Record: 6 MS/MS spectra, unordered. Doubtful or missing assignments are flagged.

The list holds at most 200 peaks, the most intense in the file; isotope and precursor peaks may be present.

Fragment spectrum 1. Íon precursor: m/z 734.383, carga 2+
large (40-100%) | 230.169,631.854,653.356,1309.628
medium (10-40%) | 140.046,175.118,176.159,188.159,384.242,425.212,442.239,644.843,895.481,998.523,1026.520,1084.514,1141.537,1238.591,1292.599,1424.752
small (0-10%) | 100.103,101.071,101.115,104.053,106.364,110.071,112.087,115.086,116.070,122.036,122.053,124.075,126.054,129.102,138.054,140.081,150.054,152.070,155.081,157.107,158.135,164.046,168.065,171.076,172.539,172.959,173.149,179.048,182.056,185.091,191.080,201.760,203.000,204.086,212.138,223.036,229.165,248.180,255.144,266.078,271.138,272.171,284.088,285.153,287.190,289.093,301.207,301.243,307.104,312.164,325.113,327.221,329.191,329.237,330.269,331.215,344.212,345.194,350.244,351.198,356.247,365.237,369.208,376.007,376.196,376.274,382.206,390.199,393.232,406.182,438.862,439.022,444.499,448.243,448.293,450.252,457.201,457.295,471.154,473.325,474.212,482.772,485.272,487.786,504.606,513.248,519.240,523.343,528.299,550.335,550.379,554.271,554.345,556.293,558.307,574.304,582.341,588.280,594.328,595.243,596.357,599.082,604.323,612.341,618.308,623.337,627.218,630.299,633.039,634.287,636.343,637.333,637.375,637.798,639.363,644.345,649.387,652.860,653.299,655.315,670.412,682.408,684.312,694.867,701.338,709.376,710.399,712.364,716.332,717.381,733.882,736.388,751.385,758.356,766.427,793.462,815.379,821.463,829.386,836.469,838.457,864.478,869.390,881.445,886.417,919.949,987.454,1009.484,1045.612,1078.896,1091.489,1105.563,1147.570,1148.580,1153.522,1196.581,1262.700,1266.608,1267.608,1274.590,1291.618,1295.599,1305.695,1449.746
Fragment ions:
175.118	y1 +R
272.171	y2 +P
329.191	y3 +G
442.239	y4 +P(ox)
630.299	y6 +GM
758.356	y7 +Q
829.386	y8 +A
886.417	y9 +G
987.454	y10 +T
1084.514	y11 +P
1141.537	y12 +G
327.221	b1 +(tmt)-P
384.242	b2 +G
582.341	b4 +PT
639.363	b5 +G
710.399	b6 +A
838.457	b7 +Q
895.481	b8 +G
1026.520	b9 +M
1196.581	b11 +P(ox)G
157.107	y1-H2O
255.144	y2-NH3
312.164	y3-NH3
425.212	y4-NH3
869.390	y9-NH3
1009.484	b9-NH3
356.247	a2
554.345	a4
682.408	a6
998.523	a9
101.071	Imm-Q
104.053	Imm-M
112.087	Imm-R-NH3
230.169	tag ion
Match: (tmt)-PGPTGAQGMP(ox)GPR (0.98)
Observed mass: 1466.751 Da

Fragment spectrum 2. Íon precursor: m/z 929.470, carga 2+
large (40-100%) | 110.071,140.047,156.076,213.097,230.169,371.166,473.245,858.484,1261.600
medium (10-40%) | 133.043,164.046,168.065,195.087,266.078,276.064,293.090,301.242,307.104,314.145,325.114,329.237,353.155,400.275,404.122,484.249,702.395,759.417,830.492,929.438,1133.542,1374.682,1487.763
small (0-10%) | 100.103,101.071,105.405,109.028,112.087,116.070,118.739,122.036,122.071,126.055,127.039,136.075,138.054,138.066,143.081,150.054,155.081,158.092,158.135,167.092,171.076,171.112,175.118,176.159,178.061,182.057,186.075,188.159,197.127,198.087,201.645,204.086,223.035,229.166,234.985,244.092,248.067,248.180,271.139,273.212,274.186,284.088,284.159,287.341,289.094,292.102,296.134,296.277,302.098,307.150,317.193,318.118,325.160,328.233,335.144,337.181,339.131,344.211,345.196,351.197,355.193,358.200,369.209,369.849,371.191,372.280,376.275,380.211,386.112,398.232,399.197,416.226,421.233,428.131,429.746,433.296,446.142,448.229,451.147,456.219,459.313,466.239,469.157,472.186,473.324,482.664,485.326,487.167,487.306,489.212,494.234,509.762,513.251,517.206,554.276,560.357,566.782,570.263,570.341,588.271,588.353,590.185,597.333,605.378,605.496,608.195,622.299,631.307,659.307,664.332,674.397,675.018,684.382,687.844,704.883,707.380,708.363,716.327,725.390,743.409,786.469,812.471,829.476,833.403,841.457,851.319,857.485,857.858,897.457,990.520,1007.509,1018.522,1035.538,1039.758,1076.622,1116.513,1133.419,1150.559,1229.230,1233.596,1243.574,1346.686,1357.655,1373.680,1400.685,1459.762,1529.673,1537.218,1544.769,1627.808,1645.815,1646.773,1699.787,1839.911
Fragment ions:
156.076	y1 +H
213.097	y2 +G
314.145	y3 +T
371.166	y4 +G
484.249	y5 +I
597.333	y6 +L
725.390	y7 +Q
329.237	b1 +(tmt)-V
400.275	b2 +A
487.306	b3 +S
588.353	b4 +T
702.395	b5 +N
759.417	b6 +G
858.484	b7 +V
1018.522	b8 +C(cam)
1133.542	b9 +D
1261.600	b10 +Q
1374.682	b11 +L
1487.763	b12 +I
138.066	y1-H2O
195.087	y2-H2O
296.134	y3-H2O
353.155	y4-H2O
466.239	y5-H2O
707.380	y7-H2O
708.363	y7-NH3
570.263	y11-NH3 2+
570.341	b4-H2O
684.382	b5-H2O
841.457	b7-NH3
1116.513	b9-NH3
1357.655	b11-NH3
301.242	a1
372.280	a2
459.313	a3
560.357	a4
674.397	a5
830.492	a7
990.520	a8
1233.596	a10
1346.686	a11
171.112	int. IG
244.092	int. DQ
248.067	int. C(cam)D-CO
271.139	int. NGV
276.064	int. C(cam)D
404.122	int. C(cam)DQ
517.206	int. C(cam)DQL
101.071	Imm-Q
110.071	Imm-H
133.043	Imm-C(cam)
230.169	tag ion
Match: (tmt)-VASTNGVC(cam)DQLIGTGH (0.99)
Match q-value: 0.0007
Protein's organism: Nematostella vectensis
Observed mass: 1856.925 Da

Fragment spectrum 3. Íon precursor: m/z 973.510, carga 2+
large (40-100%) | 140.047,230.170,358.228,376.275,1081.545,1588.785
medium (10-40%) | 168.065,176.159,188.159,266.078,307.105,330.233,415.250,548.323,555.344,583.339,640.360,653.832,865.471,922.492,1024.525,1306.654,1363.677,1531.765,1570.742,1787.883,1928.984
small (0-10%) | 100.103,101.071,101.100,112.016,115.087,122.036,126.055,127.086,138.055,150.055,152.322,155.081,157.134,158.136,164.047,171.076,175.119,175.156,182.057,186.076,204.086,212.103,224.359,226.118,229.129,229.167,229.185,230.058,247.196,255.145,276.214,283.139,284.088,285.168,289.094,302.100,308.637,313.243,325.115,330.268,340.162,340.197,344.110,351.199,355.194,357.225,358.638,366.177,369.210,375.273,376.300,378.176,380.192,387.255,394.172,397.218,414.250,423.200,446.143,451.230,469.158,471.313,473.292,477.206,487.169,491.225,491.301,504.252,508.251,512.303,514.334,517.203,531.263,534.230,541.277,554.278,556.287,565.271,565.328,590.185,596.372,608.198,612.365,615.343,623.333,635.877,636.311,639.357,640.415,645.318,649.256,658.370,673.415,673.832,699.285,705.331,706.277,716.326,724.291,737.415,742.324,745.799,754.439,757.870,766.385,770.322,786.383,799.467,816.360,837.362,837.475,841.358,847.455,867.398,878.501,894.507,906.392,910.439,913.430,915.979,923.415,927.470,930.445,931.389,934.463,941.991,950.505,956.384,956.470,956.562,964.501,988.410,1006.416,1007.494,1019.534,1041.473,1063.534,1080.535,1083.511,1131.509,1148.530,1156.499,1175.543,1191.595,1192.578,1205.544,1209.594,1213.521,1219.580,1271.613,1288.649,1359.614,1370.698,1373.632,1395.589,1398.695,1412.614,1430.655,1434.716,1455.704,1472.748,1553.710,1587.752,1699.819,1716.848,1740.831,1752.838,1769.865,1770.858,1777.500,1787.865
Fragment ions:
376.275	y1 +K(tmt)
491.301	y2 +D
548.323	y3 +G
927.470	y7
1024.525	y8 +P
1081.545	y9 +G
541.277	y9 2+
1209.594	y10 +Q
1306.654	y11 +P
653.832	y11 2+
1363.677	y12 +G
1434.716	y13 +A
1531.765	y14 +P
766.385	y14 2+
1588.785	y15 +G
358.228	b1 +(tmt)-Q
415.250	b2 +G
512.303	b3 +P
583.339	b4 +A
640.360	b5 +G
737.415	b6 +P
865.471	b7 +Q
922.492	b8 +G
1398.695	b13
1455.704	b14 +G
1570.742	b15 +D
473.292	y2-H2O
658.370	y4-H2O
910.439	y7-NH3
1007.494	y8-NH3
504.252	y8-NH3 2+
1063.534	y9-H2O
1191.595	y10-H2O
1192.578	y10-NH3
1288.649	y11-H2O
645.318	y11-NH3 2+
673.832	y12-NH3 2+
757.870	y14-NH3 2+
786.383	y15-NH3 2+
565.328	b4-H2O
623.333	b5-NH3
847.455	b7-H2O
1553.710	b15-NH3
330.233	a1
387.255	a2
555.344	a4
612.365	a5
837.475	a7
1370.698	a13
964.501	precursor-H2O 2+
127.086	int. GP-CO
155.081	int. GP
226.118	int. PQ
283.139	int. GPQ
340.162	int. GPQG
380.192	int. PQGP
451.230	int. PAGPQ
477.206	int. PQGPN(-nh3)
508.251	int. PAGPQG
534.230	int. PQGPN(-nh3)G
101.071	Imm-Q
230.170	tag ion
Match: (tmt)-QGPAGPQGPN(-nh3)GPQGDK(tmt) (0.65)
Observed mass: 1945.005 Da

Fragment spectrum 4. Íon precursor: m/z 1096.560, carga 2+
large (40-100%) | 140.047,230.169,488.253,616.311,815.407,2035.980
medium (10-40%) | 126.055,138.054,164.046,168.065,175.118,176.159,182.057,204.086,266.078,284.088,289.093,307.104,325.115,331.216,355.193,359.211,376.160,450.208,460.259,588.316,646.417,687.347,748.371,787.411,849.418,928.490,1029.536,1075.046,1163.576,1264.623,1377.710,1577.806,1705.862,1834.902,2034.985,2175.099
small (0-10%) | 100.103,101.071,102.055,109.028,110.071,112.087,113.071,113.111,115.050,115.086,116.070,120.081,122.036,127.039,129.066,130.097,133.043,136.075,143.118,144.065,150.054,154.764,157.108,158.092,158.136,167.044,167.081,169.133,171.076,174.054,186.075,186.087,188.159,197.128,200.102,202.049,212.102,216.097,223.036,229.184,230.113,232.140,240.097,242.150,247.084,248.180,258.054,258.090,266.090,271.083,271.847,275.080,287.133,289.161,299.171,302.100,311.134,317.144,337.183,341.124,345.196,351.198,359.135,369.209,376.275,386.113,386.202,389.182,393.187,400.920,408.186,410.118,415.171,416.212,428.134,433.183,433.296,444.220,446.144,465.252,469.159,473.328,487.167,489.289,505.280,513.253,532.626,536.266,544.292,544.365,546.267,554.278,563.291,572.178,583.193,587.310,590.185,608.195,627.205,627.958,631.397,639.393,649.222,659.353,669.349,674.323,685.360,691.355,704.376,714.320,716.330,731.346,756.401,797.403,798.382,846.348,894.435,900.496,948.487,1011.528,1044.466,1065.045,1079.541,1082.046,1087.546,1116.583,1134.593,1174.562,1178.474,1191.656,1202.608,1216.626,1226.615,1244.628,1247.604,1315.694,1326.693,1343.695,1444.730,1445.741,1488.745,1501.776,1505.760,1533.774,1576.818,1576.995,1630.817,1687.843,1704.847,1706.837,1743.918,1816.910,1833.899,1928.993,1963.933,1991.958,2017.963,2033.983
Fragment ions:
175.118	y1 +R
393.187	y2 +W(diox)
450.208	y3 +G
563.291	y4 +I
691.355	y5 +Q
748.371	y6 +G
849.418	y7 +T
948.487	y8 +V
1163.576	y10 +SQ
1264.623	y11 +T
1377.710	y12 +I
1505.760	y13 +Q
1704.847	y15 +QA
1833.899	y16 +E
359.211	b1 +(tmt)-E
488.253	b2 +E
616.311	b3 +Q
687.347	b4 +A
815.407	b5 +Q
928.490	b6 +I
1029.536	b7 +T
1244.628	b9 +SQ
1343.695	b10 +V
1444.730	b11 +T
1501.776	b12 +G
157.108	y1-H2O
158.092	y1-NH3
376.160	y2-NH3
433.183	y3-NH3
546.267	y4-NH3
674.323	y5-NH3
731.346	y6-NH3
1247.604	y11-NH3
1488.745	y13-NH3
1687.843	y15-NH3
797.403	b5-H2O
798.382	b5-NH3
1011.528	b7-H2O
1226.615	b9-H2O
331.216	a1
460.259	a2
588.316	a3
659.353	a4
787.411	a5
900.496	a6
1216.626	a9
1315.694	a10
1087.546	precursor-H2O 2+
186.087	int. GQ
200.102	int. QA
216.097	int. SQ
242.150	int. QI
287.133	int. TGQ
299.171	int. GQI
317.144	int. TSQ
386.202	int. QVTG
389.182	int. IGW(diox)
416.212	int. TSQV
101.071	Imm-Q
102.055	Imm-E
112.087	Imm-R-NH3
230.169	tag ion
Match: (tmt)-EEQAQITSQVTGQIGW(diox)R (0.90)
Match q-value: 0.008
Protein's organism: Nematostella vectensis
Observed mass: 2191.105 Da

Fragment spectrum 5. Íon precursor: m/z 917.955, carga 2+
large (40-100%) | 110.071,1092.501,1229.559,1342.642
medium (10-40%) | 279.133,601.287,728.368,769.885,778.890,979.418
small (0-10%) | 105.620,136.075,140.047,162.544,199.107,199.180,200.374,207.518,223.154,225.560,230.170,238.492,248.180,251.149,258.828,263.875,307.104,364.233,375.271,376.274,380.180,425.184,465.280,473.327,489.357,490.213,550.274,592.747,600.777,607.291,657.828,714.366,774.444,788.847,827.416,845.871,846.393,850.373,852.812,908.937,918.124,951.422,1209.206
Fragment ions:
279.133	y2 +PY
380.180	y3 +T
607.291	b3 +(tmt)-DFD
850.373	b5 +EN
979.418	b6 +E
1092.501	b7 +L
1229.559	b8 +H
1342.642	b9 +L
728.368	b10 2+ +I
778.890	b11 2+ +T
827.416	b12 2+ +P
769.885	b11-H2O 2+
951.422	a6
199.107	int. TP
223.154	int. LH-CO
251.149	int. LH
364.233	int. LHL
465.280	int. HLIT
110.071	Imm-H
136.075	Imm-Y
230.170	tag ion
Match: (tmt)-DFDENELHLITPY (0.99)
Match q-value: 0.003
Protein's organism: Nematostella vectensis
Observed mass: 1833.895 Da

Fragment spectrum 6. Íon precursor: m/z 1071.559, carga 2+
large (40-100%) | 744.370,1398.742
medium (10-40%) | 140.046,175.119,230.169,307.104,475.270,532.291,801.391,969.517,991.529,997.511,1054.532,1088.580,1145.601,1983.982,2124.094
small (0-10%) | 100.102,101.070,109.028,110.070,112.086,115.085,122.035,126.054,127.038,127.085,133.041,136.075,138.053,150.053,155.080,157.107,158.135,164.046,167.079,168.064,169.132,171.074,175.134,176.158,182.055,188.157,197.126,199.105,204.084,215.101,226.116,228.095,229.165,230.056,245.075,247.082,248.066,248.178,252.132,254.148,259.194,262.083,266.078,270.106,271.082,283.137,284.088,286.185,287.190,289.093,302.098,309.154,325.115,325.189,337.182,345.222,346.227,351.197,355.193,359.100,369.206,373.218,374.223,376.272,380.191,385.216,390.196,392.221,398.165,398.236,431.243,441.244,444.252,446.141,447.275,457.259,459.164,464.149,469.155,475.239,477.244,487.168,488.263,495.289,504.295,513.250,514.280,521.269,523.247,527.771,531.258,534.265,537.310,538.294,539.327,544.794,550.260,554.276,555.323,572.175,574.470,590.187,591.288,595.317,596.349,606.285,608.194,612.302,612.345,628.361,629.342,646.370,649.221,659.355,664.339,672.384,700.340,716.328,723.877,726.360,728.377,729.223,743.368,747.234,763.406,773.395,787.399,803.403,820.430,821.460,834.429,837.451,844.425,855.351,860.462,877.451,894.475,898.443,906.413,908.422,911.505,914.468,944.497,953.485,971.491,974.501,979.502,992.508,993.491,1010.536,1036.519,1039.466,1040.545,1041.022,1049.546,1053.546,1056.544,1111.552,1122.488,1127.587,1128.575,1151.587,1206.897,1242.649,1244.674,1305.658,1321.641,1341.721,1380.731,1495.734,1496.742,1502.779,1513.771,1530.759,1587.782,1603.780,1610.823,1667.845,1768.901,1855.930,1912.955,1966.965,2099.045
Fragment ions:
175.119	y1 +R
345.222	y3 +GL
555.323	y5 +PP(ox)
612.345	y6 +G
837.451	y8 +PQ
894.475	y9 +G
991.529	y10 +P
1088.580	y11 +P
544.794	y11 2+
1145.601	y12 +G
1244.674	y13 +V
1341.721	y14 +P
1398.742	y15 +G
1513.771	y16 +D
1610.823	y17 +P
1667.845	y18 +G
834.429	y18 2+
1768.901	y19 +T
1855.930	y20 +S
287.190	b1 +(tmt)-G
374.223	b2 +S
475.270	b3 +T
532.291	b4 +G
629.342	b5 +P
744.370	b6 +D
801.391	b7 +G
898.443	b8 +P
997.511	b9 +V
1054.532	b10 +G
1151.587	b11 +P
1305.658	b13 +PG
1530.759	b15 +PQ
1587.782	b16 +G
157.107	y1-H2O
441.244	y4-NH3
538.294	y5-NH3
595.317	y6-NH3
820.430	y8-NH3
877.451	y9-NH3
974.501	y10-NH3
1128.575	y12-NH3
1496.742	y16-NH3
457.259	b3-H2O
514.280	b4-H2O
726.360	b6-H2O
979.502	b9-H2O
1036.519	b10-H2O
259.194	a1
346.227	a2
447.275	a3
504.295	a4
773.395	a7
969.517	a9
1502.779	a15
127.085	int. GP-CO
155.080	int. GP
169.132	int. PV-CO
171.074	int. P(ox)G
197.126	int. PV
226.116	int. PQ
252.132	int. GPP
254.148	int. GPV
270.106	int. GPD
283.137	int. GPQ
309.154	int. GPPG
380.191	int. PGPQ
477.244	int. PPGPQ
523.247	int. PDGPVG
534.265	int. PPGPQG
550.260	int. PQGPP(ox)G
101.070	Imm-Q
112.086	Imm-R-NH3
230.169	tag ion
Match: (tmt)-GSTGPDGPVGPPGPQGPP(ox)GLR (0.70)
Observed mass: 2141.103 Da

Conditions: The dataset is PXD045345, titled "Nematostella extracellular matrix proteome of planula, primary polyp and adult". Source organism: Nematostella vectensis. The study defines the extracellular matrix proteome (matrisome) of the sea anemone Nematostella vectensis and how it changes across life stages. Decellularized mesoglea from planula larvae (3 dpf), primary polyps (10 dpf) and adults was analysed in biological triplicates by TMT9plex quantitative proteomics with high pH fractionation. Enzymatic digestion was performed using trypsin. Instrument: Q Exactive.